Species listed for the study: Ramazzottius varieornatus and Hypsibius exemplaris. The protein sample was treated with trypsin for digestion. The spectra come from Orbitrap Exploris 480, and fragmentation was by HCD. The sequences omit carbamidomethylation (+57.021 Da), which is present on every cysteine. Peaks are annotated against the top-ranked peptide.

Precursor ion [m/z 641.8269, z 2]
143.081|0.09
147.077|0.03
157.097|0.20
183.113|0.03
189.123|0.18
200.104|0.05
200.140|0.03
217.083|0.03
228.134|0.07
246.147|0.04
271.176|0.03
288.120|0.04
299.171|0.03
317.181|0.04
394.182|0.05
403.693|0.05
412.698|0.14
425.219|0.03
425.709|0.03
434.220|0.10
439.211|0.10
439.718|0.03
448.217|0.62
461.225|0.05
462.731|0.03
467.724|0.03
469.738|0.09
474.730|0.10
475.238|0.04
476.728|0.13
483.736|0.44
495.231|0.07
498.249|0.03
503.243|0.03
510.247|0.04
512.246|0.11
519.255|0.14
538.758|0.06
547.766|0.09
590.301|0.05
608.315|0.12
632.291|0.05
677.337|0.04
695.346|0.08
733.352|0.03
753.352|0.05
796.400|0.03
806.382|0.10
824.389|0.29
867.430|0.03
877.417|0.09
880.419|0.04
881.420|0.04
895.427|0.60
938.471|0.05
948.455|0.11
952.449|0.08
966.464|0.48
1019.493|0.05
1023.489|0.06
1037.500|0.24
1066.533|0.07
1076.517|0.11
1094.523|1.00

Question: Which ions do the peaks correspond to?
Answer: {"y2 +VA": 189.123, "y3 +G": 246.147, "y4 +A": 317.181, "b2 +AA": 143.081, "b3 +G": 200.104, "b5 +GH": 394.182, "b6 +T": 495.231, "b7 +L": 608.315, "b8 +S": 695.346, "b9 +E": 824.389, "b9++": 412.698, "b10 +A": 895.427, "b10++": 448.217, "b11 +A": 966.464, "b11++": 483.736, "b12 +A": 1037.500, "b12++": 519.255, "b13 +G": 1094.523, "b13++": 547.766, "y3-H2O": 228.134, "y4-H2O": 299.171, "b7-H2O": 590.301, "b8-H2O": 677.337, "b9-H2O": 806.382, "b9-H2O++": 403.693, "b10-H2O": 877.417, "b10-H2O++": 439.211, "b11-H2O": 948.455, "b11-H2O++": 474.730, "b12-H2O": 1019.493, "b12-H2O++": 510.247, "b13-H2O": 1076.517, "b13-H2O++": 538.758, "a9": 796.400, "a10": 867.430, "a11": 938.471, "a13": 1066.533, "internal GV": 157.097, "internal SE": 217.083, "internal SEA": 288.120}

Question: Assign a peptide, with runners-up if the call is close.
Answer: AAGGHTLSEAAAGVA, 90%